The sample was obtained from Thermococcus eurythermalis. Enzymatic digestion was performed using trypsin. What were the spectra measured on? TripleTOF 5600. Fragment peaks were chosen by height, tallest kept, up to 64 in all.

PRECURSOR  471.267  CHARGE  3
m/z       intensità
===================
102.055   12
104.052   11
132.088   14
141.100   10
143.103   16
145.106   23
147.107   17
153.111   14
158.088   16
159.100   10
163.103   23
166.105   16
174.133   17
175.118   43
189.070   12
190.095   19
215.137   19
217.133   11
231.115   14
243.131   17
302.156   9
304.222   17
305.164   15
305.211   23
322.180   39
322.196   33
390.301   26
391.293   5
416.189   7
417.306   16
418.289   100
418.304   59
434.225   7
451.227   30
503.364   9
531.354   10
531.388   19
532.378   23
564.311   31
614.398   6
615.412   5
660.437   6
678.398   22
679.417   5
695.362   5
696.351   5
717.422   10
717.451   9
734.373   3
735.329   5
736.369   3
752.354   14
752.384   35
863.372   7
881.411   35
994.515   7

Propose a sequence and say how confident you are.
[iTRAQ8plex]-ILEGMLEFR (confident, 99%)

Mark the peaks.
102.055 E immonium
104.052 M immonium
175.118 y1
302.156 GML internal
305.164 y2-NH3
322.196 y2
390.301 a1
418.304 b1
451.227 y3
531.388 b2
564.311 y4
660.437 b3
695.362 y5
717.451 b4
734.373 y6-H2O
752.384 y6
881.411 y7
994.515 y8

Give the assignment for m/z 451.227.
The ion y3 accounts for m/z 451.227: the last 3 residues (EFR), charge 1+.

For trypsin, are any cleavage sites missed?
It has none.

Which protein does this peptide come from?
Radical SAM core domain-containing protein (TEU_10210, A0A097QW23), residues 154 to 162.